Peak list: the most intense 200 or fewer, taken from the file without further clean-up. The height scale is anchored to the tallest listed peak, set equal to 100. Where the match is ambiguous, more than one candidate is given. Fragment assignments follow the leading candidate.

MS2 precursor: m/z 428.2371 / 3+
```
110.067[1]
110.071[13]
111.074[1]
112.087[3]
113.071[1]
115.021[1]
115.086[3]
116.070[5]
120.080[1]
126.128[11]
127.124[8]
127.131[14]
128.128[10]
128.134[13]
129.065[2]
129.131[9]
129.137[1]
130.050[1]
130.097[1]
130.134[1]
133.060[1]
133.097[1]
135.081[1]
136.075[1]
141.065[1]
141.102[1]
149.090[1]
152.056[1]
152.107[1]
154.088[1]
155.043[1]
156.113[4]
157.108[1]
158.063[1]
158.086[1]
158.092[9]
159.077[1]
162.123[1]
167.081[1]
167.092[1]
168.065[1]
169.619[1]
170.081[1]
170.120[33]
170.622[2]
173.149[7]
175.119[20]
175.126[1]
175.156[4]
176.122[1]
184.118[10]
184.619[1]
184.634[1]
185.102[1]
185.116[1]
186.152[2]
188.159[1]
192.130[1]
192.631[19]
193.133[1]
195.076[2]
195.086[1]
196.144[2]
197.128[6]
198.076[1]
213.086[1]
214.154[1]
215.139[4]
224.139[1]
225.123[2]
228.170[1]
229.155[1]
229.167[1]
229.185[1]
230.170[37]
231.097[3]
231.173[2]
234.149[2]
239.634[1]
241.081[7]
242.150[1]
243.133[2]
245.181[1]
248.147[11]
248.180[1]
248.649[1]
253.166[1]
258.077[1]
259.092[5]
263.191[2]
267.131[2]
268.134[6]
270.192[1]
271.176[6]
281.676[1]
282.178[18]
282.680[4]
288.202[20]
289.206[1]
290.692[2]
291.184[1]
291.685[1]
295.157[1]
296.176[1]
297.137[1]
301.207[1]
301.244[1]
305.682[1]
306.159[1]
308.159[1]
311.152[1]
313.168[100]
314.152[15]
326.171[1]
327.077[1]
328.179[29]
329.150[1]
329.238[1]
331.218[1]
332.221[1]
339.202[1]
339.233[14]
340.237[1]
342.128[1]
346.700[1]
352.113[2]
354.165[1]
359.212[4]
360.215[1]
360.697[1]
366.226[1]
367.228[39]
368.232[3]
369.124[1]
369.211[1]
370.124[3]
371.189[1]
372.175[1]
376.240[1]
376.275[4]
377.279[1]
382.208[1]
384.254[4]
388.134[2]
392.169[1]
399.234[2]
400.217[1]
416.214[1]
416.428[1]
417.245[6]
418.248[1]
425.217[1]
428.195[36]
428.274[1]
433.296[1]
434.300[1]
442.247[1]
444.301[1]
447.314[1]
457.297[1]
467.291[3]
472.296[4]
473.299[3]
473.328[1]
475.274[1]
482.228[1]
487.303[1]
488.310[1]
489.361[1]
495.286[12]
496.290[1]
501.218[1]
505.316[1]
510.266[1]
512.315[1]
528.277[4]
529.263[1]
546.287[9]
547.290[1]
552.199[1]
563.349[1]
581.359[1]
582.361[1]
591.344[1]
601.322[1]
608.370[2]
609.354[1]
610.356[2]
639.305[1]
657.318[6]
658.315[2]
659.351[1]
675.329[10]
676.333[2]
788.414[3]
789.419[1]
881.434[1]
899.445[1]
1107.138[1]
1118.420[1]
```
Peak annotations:
H immonium: 110.071
H immonium M+1: 111.074
R-17 immonium: 112.087
reporter: 126.128
reporter: 127.124
reporter: 127.131
reporter: 128.128
reporter: 128.134
reporter: 129.131
reporter: 129.137
reporter: 130.134
y1-18: 157.108
y1-17: 158.092
y1: 175.119
y1 M+1: 176.122
b1^2: 184.118
b1^2 M+1: 184.619
whole tag: 230.170
whole tag M+1: 231.173
b2-17^2: 239.634
b2^2: 248.147
b2^2 M+1: 248.649
y2-18: 270.192
y2-17: 271.176
y2: 288.202
y2 M+1: 289.206
b3-17^2: 296.176
a1: 339.233
a1 M+1: 340.237
internal LEE-18: 354.165
b4-17^2: 360.697
b1: 367.228
b1 M+1: 368.232
b4^2: 369.211
internal EEE-18: 370.124
internal QLE: 371.189
internal LEE: 372.175
internal EEE: 388.134
y3-18: 399.234
y3-17: 400.217
y3: 417.245
y3 M+1: 418.248
b5-17^2: 425.217
a2: 467.291
b2: 495.286
b2 M+1: 496.290
internal LEEE: 501.218
y4-18: 528.277
y4-17: 529.263
y4: 546.287
y4 M+1: 547.290
b3-17: 591.344
b3: 608.370
y5-18: 657.318
y5: 675.329
y5 M+1: 676.333
y6: 788.414
y6 M+1: 789.419
y7-17: 899.445
Possible identities:
* (+229.16)-HQLEEELR: 99%
PTMs: a TMT 6/10/11-plex tag on the N-terminus
Chemical formula: C52[13C]4H92N15[15N]O18
Precursor error: +1.1 ppm
Explained intensity: 43%
Backbone bonds with an ion: 7 of 7
Species: Homo sapiens
Order not shown by the fragments: none

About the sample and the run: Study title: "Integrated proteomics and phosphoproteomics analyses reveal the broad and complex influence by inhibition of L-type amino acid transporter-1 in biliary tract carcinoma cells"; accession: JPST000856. Sample source (organism): Homo sapiens. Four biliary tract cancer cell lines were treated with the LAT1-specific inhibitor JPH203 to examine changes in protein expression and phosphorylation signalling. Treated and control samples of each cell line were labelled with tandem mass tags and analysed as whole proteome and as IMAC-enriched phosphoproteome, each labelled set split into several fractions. Sample conditions: strain: HuCCT1; material: biliary tract cancer cells; extract: whole proteome. Enzymatic digestion was performed using trypsin. For these measurements the instrument was Q Exactive.